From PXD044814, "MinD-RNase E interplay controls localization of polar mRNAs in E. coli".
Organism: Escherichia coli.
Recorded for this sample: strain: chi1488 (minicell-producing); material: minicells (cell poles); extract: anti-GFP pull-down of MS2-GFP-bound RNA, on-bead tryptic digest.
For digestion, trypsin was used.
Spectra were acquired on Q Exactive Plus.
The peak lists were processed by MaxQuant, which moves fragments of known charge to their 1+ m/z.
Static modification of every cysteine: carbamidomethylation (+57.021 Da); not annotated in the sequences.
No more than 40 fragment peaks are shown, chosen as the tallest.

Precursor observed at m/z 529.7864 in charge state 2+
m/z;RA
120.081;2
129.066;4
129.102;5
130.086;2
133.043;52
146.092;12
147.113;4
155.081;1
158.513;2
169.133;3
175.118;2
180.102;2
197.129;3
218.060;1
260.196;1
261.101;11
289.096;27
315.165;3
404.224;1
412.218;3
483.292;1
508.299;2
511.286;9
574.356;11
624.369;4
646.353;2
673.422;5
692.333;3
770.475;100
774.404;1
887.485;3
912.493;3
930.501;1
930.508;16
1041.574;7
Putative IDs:
- AGCPVSQVLK | near certain, 99%
Theoretical neutral mass: 1057.5590 Da | Precursor error: -0.7 ppm | Bonds covered: 6 of 9 | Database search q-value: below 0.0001 | Organism: Escherichia coli | Measured neutral mass: 1057.558 Da | Stretches of unproven order: A1-G2, S6-V8
Assignments: 129.066 [b2+], 129.102 [y1-H2O+], 130.086 [y1-NH3+], 133.043 [immonium C(cam)], 147.113 [y1+], 169.133 [PV-CO internal], 197.129 [PV internal], 218.060 [GC internal], 260.196 [y2+], 261.101 [a3+], 289.096 [b3+], 315.165 [VSQ internal], 412.218 [PVSQ internal], 511.286 [PVSQV internal], 574.356 [y5+], 624.369 [PVSQVL internal], 673.422 [y6+], 770.475 [y7+], 912.493 [y8-H2O+], 930.508 [y8+]